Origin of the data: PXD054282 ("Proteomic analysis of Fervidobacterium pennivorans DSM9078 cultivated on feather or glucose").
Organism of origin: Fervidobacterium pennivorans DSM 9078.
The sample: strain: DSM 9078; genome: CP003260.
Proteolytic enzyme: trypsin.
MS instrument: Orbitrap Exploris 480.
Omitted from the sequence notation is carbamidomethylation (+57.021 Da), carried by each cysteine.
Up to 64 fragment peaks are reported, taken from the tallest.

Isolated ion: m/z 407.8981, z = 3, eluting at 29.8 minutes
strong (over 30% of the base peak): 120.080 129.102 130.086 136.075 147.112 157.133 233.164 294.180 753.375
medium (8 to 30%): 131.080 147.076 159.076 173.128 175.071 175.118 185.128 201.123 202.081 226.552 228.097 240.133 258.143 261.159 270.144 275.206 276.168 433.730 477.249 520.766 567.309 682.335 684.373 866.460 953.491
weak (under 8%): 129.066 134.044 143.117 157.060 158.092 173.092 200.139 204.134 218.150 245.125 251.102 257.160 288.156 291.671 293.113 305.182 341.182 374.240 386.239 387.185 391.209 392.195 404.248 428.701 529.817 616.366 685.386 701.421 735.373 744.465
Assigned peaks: 147.112 is y1, 374.240 is y3, 616.366 is y5, 744.465 is y6, 529.817 is y9²⁺, 251.102 is b2, 735.373 is b6, 129.102 is y1-H2O, 130.086 is y1-NH3, 257.160 is y2-H2O, 258.143 is y2-NH3, 136.075 is imm(Y)
Sequences that fit:
1. YSNLKEIVQK (99%)
Modifications: none | Theoretical neutral mass: 1220.6765 Da | Intensity explained: 34% | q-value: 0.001 | Protein: N6-adenine-specific DNA methylase (Ferpe_1278, H9UCW5) | Neutral mass: 1220.672 Da
Likely co-fragmented peptide: LASSLADYEKK (3+, m/z 408.89): 185.128 is b2, 404.248 is y3, 753.375 is y6, 866.460 is y7, 953.491 is y8